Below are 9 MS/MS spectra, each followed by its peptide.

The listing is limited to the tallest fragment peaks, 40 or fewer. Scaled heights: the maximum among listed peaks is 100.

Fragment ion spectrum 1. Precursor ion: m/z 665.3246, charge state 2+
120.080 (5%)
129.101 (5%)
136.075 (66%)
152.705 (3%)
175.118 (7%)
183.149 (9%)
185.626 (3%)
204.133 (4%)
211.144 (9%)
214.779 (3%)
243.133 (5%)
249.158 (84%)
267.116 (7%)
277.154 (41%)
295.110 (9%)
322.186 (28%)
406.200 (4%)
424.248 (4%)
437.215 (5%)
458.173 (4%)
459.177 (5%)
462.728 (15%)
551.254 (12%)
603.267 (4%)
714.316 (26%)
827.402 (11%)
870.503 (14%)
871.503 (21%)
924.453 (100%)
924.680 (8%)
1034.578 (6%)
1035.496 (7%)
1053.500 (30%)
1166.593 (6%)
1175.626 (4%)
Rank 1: YLEPLYNDFR
P(correct): 99%
Modifications: none | Precursor mass error: -4.1 ppm | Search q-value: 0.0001
Peaks accounted for: y7 924.453, a2 249.158, Y immonium 136.075, b2 277.154, y8 1053.500, y2 322.186, y5 714.316, y7 2+ 462.728, y4 551.254, y6 827.402, int PL-CO 183.149, int PL 211.144, y1 175.118, y8-H2O 1035.496, y9 1166.593, y3 437.215, int LE 243.133, F immonium 120.080, b3 406.200

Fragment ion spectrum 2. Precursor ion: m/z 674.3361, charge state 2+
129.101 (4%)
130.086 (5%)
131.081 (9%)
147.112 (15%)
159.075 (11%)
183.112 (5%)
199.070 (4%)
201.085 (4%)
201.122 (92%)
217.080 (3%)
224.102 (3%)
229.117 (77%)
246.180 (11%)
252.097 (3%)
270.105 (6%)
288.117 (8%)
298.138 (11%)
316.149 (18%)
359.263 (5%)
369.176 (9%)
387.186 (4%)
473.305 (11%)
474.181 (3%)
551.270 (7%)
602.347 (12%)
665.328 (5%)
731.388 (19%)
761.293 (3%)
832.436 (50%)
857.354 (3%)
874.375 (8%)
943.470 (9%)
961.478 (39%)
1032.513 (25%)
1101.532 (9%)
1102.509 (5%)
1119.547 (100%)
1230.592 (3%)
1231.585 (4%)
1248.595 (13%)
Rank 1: VESAETEENIVK
P(correct): 99%
Modifications: none | Precursor mass error: +0.8 ppm | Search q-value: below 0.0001
Peaks accounted for: y10 1119.547, a2 201.122, b2 229.117, y7 832.436, y8 961.478, y9 1032.513, y6 731.388, b3 316.149, y1 147.112, y11 1248.595, y5 602.347, y2 246.180, int SA 159.075, y4 473.305, b3-H2O 298.138, int SA-CO 131.081, b4-H2O 369.176, y10-H2O 1101.532, y8-H2O 943.470, int ESA 288.117, y10-H2O 2+ 551.270, int ESA-H2O 270.105, precursor-H2O 2+ 665.328, y3 359.263, y1-NH3 130.086, int AE 201.085, b4 387.186, int ES-H2O 199.070, y1-H2O 129.101, int ES 217.080, b8-H2O 857.354, int TEEN 474.181

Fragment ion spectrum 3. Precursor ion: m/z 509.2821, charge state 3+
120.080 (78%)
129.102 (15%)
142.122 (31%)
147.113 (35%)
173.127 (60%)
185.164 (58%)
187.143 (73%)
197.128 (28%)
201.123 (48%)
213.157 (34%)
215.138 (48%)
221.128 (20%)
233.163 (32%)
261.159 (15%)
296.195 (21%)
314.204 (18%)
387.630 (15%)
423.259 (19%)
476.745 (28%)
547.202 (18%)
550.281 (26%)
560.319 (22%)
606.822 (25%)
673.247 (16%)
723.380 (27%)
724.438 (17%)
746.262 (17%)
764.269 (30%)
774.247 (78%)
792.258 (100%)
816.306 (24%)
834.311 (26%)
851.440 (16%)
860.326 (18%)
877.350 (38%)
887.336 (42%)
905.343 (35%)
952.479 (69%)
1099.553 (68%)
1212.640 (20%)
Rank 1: LTVLFTQYHYIK
P(correct): 90%
Modifications: none | Precursor mass error: -6.3 ppm | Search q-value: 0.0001
Peaks accounted for: F immonium 120.080, a2 187.143, y7 952.479, y8 1099.553, int TV-CO 173.127, int VL-CO 185.164, b2 215.138, int TV 201.123, y1 147.113, int VL 213.157, int LF-CO 233.163, y7 2+ 476.745, b2-H2O 197.128, y5 723.380, y8 2+ 550.281, y9 2+ 606.822, y4 560.319, b3-H2O 296.195, y9 1212.640, y3 423.259, b3 314.204, y6 851.440, y1-H2O 129.102, int LF 261.159

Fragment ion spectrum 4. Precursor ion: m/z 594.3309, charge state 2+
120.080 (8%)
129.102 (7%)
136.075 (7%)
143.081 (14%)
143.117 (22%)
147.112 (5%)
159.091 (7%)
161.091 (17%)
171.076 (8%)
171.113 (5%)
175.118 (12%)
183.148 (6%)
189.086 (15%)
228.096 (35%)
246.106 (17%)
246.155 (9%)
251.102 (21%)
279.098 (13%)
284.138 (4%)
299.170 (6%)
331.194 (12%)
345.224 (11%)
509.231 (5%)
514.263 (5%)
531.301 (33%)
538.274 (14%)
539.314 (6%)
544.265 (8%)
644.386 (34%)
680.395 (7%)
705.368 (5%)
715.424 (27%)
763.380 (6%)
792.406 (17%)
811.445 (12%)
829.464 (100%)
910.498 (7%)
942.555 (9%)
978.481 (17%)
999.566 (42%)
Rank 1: STGINALWVAR
P(correct): 99%
Modifications: none | Precursor mass error: +1.2 ppm | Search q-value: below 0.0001
Peaks accounted for: y7 829.464, y9 999.566, b3-H2O 228.096, y5 644.386, y4 531.301, y6 715.424, int GI-CO 143.117, b3 246.106, a2 161.091, b2 189.086, y1 175.118, y3 345.224, y2 246.155, y8 942.555, b2-H2O 171.076, b6 544.265, W immonium 159.091, int INA 299.170, int GI 171.113

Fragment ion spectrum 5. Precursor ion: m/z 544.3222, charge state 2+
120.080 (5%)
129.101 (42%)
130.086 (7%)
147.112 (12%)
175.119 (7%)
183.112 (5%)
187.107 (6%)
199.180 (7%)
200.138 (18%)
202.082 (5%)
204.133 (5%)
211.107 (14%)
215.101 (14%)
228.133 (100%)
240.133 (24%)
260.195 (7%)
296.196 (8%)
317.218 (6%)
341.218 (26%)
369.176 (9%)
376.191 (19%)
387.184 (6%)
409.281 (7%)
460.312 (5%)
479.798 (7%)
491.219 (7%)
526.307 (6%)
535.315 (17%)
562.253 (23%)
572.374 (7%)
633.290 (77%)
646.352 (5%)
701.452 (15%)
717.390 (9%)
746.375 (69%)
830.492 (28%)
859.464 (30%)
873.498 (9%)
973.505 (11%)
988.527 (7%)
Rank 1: EKEGAISLLK
P(correct): 99%
Modifications: none | Precursor mass error: +1.3 ppm | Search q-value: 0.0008
Peaks accounted for: y1-H2O 129.101, y8 830.492, b2-H2O 240.133, precursor-H2O 2+ 535.315, y7 701.452, y1 147.112, b3-H2O 369.176, y1-NH3 130.086, y2 260.195, y9 2+ 479.798, b3 387.184, y4 460.312

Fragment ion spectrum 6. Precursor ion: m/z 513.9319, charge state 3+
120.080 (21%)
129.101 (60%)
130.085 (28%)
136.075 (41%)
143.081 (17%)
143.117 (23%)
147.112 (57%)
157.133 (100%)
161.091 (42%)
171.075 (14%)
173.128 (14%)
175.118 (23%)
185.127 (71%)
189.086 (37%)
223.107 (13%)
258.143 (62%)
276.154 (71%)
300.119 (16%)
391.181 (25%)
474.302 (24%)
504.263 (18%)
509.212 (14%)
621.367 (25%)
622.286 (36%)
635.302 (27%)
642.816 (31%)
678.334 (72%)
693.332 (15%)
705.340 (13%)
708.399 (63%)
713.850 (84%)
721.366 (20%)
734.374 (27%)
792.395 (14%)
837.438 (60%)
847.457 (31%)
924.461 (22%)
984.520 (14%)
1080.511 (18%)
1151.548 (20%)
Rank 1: IAAGENHLVMLDEK
P(correct): 99%
Modifications: none | Precursor mass error: -1.6 ppm | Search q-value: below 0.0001
Peaks accounted for: a2 157.133, y13 2+ 713.850, y12 2+ 678.334, b2 185.127, y2 276.154, y2-H2O 258.143, y1-H2O 129.101, y1 147.112, y7 847.457, y11 2+ 642.816, y1-NH3 130.085, y5 635.302, y6 734.374, y3 391.181, y4 504.263, int AA 143.081, b7 693.332, y8 984.520, y13-NH3 2+ 705.340

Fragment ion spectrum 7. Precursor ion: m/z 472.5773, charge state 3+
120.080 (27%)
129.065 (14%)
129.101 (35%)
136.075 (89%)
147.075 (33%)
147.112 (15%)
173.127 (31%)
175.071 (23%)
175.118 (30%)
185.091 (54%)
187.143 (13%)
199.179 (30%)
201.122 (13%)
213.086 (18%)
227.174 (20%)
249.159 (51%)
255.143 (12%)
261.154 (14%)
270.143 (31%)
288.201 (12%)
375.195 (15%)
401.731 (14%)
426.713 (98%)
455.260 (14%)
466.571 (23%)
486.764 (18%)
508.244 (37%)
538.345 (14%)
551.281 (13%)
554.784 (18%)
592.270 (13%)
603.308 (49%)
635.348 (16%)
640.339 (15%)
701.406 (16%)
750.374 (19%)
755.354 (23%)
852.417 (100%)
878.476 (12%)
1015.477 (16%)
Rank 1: SSILYPDEHLNK
P(correct): 99%
Modifications: none | Precursor mass error: +0.6 ppm | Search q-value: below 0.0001
Peaks accounted for: y7 852.417, y7 2+ 426.713, Y immonium 136.075, int PD-CO 185.091, y8 2+ 508.244, y1-H2O 129.101, a2 147.075, int SI-CO 173.127, b3-H2O 270.143, int IL-CO 199.179, precursor-H2O 3+ 466.571, b2 175.071, int IL 227.174, int PD 213.086, y8 1015.477, y1 147.112, y5 640.339, y2 261.154, int PDEHL 592.270, int SI 201.122

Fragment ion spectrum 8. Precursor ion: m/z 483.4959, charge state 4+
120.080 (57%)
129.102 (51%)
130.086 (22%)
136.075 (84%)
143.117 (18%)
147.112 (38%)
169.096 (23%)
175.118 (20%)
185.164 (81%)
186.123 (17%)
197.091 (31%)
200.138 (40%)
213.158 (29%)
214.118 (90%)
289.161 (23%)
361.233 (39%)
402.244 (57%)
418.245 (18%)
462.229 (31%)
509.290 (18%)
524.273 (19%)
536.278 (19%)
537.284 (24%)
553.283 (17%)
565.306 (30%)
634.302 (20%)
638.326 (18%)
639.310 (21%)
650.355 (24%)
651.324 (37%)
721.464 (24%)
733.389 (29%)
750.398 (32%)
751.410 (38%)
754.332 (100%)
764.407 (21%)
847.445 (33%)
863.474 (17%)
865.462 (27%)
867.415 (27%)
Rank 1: KDDVLSHGAVTNEYLNR
P(correct): 90%
Modifications: none | Precursor mass error: +0.0 ppm | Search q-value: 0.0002
Peaks accounted for: Y immonium 136.075, y3 402.244, b9 2+ 462.229, y4 565.306, y2 289.161, y1 175.118, b11-H2O 2+ 553.283

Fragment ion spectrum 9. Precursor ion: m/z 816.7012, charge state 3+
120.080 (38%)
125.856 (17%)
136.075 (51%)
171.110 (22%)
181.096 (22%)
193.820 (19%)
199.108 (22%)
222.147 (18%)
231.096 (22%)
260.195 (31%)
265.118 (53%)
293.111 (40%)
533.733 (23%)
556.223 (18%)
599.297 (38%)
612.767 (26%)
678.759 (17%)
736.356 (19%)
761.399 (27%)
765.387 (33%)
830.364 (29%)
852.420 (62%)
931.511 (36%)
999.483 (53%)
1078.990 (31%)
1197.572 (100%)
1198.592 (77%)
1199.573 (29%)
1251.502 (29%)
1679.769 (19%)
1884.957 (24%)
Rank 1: YEGAEKSDNQEPTFSFTNVER
P(correct): 90%
Modifications: none | Precursor mass error: -2.4 ppm | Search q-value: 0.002
Peaks accounted for: y10 1197.572, y7 852.420, y8 999.483, a2 265.118, Y immonium 136.075, b2 293.111, y10 2+ 599.297, F immonium 120.080, y6 765.387, b11 1251.502, int PT-CO 171.110, int PT 199.108, int PT-H2O 181.096

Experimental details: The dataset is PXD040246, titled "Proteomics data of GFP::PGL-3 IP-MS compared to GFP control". Sample organism: Caenorhabditis elegans. The proteins had been digested by trypsin. Instrument: Orbitrap Exploris 480, HCD.